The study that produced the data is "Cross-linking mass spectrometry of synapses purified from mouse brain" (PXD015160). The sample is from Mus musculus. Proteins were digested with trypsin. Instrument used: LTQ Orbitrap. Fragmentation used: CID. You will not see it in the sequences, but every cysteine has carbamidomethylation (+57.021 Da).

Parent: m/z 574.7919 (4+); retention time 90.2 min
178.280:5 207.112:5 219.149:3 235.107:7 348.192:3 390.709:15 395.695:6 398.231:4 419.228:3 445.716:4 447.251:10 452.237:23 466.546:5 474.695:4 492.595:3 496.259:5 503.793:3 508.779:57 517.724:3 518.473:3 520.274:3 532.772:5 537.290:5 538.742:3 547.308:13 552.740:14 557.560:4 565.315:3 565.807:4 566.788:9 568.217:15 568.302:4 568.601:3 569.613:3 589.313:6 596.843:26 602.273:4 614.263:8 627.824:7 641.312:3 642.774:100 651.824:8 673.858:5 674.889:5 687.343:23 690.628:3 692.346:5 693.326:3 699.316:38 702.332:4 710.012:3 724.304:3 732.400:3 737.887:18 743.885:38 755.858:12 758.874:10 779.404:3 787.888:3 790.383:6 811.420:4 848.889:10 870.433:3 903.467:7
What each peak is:
y8^2+	390.709
y9^2+ +I	447.251
y10^2+ +L	503.793
y11^2+ +S	547.308
y12^2+ +V	596.843
y12^3+	398.231
y14^2+ +GV	674.889
y15^2+ +N[+0.9840]	732.400
b8^2+	474.695
b10^2+ +GV	552.740
b11^2+ +V	602.273
b13^2+ +SL	702.332
b14^2+ +I	758.874
b13-18^2+	693.326
Leading candidate: RNSTVDCN[+0.9840]GVVSLIGPGSHIGR
P(correct): 70%
Other possibilities: something else [30%]
Observed mass: 2295.138 Da